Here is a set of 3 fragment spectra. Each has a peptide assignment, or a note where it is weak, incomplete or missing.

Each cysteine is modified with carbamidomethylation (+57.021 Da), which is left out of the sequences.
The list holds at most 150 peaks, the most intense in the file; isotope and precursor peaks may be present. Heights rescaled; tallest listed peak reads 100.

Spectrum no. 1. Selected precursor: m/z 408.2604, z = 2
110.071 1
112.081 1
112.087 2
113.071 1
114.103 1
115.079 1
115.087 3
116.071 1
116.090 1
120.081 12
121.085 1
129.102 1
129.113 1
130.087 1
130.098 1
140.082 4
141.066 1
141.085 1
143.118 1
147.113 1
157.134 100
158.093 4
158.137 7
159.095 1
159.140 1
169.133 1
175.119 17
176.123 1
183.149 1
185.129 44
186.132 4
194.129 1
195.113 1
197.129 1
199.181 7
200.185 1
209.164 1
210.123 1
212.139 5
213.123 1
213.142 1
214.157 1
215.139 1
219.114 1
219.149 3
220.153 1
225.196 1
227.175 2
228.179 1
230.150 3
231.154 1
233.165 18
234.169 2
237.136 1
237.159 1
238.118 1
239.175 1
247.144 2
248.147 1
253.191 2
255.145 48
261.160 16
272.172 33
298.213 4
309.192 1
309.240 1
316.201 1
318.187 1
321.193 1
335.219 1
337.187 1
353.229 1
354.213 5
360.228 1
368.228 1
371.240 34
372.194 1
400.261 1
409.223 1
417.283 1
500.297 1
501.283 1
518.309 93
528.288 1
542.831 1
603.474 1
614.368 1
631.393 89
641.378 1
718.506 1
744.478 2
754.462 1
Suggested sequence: ALLFVPR
How sure: fairly high, 95%
Modifications: none
Molecular formula: C40H66N10O8
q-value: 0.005
Identified fragments: [(175.119, "y1+ +R"), (272.172, "y2+ +P"), (371.240, "y3+ +V"), (518.309, "y4+ +F"), (631.393, "y5+ +L"), (316.201, "y5++"), (744.478, "y6+ +L"), (185.129, "b2+ +AL"), (298.213, "b3+ +L"), (158.093, "y1-NH3+"), (255.145, "y2-NH3+"), (353.229, "y3-H2O+"), (354.213, "y3-NH3+"), (500.297, "y4-H2O+"), (501.283, "y4-NH3+"), (614.368, "y5-NH3+"), (157.134, "a2+"), (169.133, "internal-VP-CO"), (197.129, "internal-VP"), (199.181, "internal-LL-CO"), (219.149, "internal-FV-CO"), (227.175, "internal-LL"), (233.165, "internal-LF-CO"), (247.144, "internal-FV"), (261.160, "internal-LF"), (360.228, "internal-LFV"), (112.087, "imm R-NH3"), (120.081, "imm F"), (129.113, "imm R"), (121.085, "imm F M+1"), (158.137, "a2+ M+1"), (159.095, "y1-NH3+ M+1"), (159.140, "a2+ M+2"), (176.123, "y1+ M+1"), (186.132, "b2+ M+1"), (200.185, "internal-LL-CO M+1"), (220.153, "internal-FV-CO M+1"), (228.179, "internal-LL M+1"), (234.169, "internal-LF-CO M+1"), (248.147, "internal-FV M+1")]

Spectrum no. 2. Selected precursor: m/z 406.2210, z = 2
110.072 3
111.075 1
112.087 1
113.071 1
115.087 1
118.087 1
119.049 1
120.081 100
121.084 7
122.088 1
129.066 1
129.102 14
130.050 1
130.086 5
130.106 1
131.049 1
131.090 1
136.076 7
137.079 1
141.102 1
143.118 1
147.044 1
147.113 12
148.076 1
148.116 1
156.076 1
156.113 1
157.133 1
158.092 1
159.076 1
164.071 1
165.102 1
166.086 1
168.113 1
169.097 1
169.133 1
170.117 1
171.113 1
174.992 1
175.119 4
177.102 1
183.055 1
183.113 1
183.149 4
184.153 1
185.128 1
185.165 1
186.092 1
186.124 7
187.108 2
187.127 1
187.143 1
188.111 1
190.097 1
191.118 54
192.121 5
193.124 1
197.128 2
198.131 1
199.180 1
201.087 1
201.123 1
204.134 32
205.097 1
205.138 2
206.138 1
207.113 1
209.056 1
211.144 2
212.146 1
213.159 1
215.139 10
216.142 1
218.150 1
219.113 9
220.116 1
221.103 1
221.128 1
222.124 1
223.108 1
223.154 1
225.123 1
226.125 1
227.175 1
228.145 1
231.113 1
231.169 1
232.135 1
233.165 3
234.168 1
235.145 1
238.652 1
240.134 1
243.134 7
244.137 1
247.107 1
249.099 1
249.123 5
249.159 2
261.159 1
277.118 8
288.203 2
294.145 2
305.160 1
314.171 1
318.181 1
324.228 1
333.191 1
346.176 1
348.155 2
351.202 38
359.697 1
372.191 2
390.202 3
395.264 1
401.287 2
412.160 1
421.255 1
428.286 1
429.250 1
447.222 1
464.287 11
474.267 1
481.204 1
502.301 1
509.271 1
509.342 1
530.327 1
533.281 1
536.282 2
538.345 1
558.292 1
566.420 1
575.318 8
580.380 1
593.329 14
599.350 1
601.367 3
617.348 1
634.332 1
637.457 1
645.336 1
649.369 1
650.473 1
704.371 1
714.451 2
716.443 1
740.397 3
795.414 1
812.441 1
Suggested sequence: AFEIFGK
How sure: fairly high, 95%
Modifications: none
Molecular formula: C40H58N8O10
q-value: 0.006
Identified fragments: [(147.113, "y1+ +K"), (204.134, "y2+ +G"), (351.202, "y3+ +F"), (464.287, "y4+ +I"), (593.329, "y5+ +E"), (740.397, "y6+ +F"), (219.113, "b2+ +AF"), (348.155, "b3+ +E"), (129.102, "y1-H2O+"), (130.086, "y1-NH3+"), (186.124, "y2-H2O+"), (187.108, "y2-NH3+"), (333.191, "y3-H2O+"), (575.318, "y5-H2O+"), (191.118, "a2+"), (177.102, "internal-FG-CO"), (205.097, "internal-FG"), (215.139, "internal-EI-CO"), (225.123, "internal-EI-H2O"), (233.165, "internal-IF-CO"), (243.134, "internal-EI"), (249.123, "internal-FE-CO"), (261.159, "internal-IF"), (277.118, "internal-FE"), (318.181, "internal-IFG"), (372.191, "internal-FEI-H2O"), (390.202, "internal-FEI"), (447.222, "internal-EIFG"), (120.081, "imm F"), (121.084, "imm F M+1"), (122.088, "imm F M+2"), (130.106, "y1-H2O+ M+1"), (131.090, "y1-NH3+ M+1"), (148.116, "y1+ M+1"), (187.127, "y2-H2O+ M+1"), (188.111, "y2-NH3+ M+1"), (192.121, "a2+ M+1"), (193.124, "a2+ M+2"), (205.138, "y2+ M+1"), (216.142, "internal-EI-CO M+1"), (220.116, "b2+ M+1"), (226.125, "internal-EI-H2O M+1"), (234.168, "internal-IF-CO M+1"), (244.137, "internal-EI M+1")]

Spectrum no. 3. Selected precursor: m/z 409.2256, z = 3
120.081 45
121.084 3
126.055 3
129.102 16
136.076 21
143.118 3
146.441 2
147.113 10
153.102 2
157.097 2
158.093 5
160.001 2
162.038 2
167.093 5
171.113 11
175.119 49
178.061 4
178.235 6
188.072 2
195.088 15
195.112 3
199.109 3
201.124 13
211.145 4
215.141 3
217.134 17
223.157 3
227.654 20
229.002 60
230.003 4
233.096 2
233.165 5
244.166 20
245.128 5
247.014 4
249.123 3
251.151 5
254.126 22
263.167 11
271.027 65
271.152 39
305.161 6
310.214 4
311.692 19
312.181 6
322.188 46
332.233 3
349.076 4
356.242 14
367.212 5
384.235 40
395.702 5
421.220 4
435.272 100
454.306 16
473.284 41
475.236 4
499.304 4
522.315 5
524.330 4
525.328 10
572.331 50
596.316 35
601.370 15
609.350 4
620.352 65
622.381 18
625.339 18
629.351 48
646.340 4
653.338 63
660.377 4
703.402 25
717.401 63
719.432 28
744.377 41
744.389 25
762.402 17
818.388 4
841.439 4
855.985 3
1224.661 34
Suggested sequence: none found

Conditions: Species in the dataset: Spodoptera frugiperda and Trichoplusia ni. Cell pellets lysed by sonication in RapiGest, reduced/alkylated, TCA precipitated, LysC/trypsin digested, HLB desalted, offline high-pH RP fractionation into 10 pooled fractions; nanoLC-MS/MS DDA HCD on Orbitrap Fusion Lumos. Protein cleavage by trypsin. Multiply charged fragments may be listed at their singly charged m/z, since the data were charge-deconvoluted.